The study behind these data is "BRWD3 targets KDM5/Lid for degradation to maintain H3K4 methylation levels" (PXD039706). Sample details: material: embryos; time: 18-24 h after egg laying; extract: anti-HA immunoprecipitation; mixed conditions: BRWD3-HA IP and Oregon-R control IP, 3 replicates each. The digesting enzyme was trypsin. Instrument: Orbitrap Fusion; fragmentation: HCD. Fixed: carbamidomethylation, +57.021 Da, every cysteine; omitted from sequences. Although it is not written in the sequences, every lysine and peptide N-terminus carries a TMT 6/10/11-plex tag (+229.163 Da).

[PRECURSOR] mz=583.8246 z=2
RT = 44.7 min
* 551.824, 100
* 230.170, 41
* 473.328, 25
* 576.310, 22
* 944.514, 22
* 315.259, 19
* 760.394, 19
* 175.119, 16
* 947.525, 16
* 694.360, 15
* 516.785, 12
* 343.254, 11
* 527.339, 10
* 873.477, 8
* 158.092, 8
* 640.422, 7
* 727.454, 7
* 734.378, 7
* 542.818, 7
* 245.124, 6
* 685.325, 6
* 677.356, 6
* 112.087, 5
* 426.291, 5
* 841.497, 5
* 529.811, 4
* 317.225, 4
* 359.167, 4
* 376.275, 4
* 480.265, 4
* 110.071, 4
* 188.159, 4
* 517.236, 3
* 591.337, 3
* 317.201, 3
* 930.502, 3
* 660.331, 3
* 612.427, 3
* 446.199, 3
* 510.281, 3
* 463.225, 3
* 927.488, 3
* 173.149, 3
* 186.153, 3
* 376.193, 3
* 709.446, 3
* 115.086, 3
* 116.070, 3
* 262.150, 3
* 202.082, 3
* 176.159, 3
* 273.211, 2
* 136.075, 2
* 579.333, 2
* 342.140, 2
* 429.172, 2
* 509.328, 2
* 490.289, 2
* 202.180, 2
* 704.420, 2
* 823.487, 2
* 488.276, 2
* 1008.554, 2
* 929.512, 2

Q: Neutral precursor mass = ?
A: A neutral mass of 1165.635 Da follows from (m/z − 1.00728) × 2.

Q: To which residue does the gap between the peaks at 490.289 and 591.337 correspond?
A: The separation is 101.048, consistent with threonine (T) at residue mass 101.048.

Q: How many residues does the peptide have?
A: The peptide has 8 residues.

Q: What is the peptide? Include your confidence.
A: LM[+15.9949]TLSNSR, 99%

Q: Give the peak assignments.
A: 112.09 immonium R-NH3; 158.09 y1-NH3+; 175.12 y1+; 230.17 whole tag; 245.12 y2-NH3+; 262.15 y2+; 315.26 a1+; 343.25 b1+; 359.17 y3-NH3+; 376.19 y3+; 426.29 b2-CH4SO+; 446.20 y4-NH3+; 463.23 y4+; 490.29 b2+; 527.34 b3-CH4SO+; 551.82 p-CH4SO++; 576.31 y5+; 591.34 b3+; 640.42 b4-CH4SO+; 660.33 y6-NH3+; 677.36 y6+; 704.42 b4+; 727.45 b5-CH4SO+; 760.39 y7-CH4SO+; 841.50 b6-CH4SO+

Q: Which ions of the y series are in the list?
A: y1, y2, y3, y4, y5 and y6.

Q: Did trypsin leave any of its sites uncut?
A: Count: 0.

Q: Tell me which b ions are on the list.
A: b1, b2, b3 and b4.

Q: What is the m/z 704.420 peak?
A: mz=704.420; ion=b4+; description=the first 4 residues (LMTL), charge 1+